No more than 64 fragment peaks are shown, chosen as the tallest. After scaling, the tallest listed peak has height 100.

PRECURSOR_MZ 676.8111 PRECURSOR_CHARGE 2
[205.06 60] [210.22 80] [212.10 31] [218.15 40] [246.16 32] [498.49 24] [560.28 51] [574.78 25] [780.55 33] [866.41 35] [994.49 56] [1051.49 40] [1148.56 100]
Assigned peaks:
218.15: y2 +AK
866.41: y7
994.49: y9 +GA
1051.49: y10 +G
1148.56: y11 +P
574.78: y11^2
205.06: b2 +GM[+15.9949]
212.10: internal PGG
Ranked matches:
1) GM[+15.9949]PGGAYENLEAK	0.90
Modifications: oxidation on M2 | Formula: C57H89N15O21S | Cleavages seen: 5 of 12 | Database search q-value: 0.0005 | Protein: NAD(P)H-quinone oxidoreductase subunit H (ndhH, Q8KX37) | Neutral mass: 1351.608 Da

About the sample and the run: The study covers Synechococcus sp. and Picosynechococcus sp. PCC 7002. In vivo biotin-phenol/H2O2 labelling, bead-beating lysis in RIPA buffer, streptavidin bead enrichment, on-bead trypsin digestion, STAGE-tip desalting; nanoLC on BEH C18 with a 160 min gradient, Q Exactive HF-X top-12 DDA; MaxQuant LFQ. Conditions of this sample: strain: PCC 7002; material: cells; medium: A+ medium, 37 °C, continuous light; treatment: biotin-phenol 2.5 mM 30 min then H2O2 10 mM 1 min (APEX2 labelling); extract: streptavidin enrichment of biotinylated proteins, on-bead trypsin digest. Proteolytic enzyme: trypsin. The spectra were recorded on Q Exactive HF-X. The peak lists were processed by MaxQuant, which moves fragments of known charge to their 1+ m/z.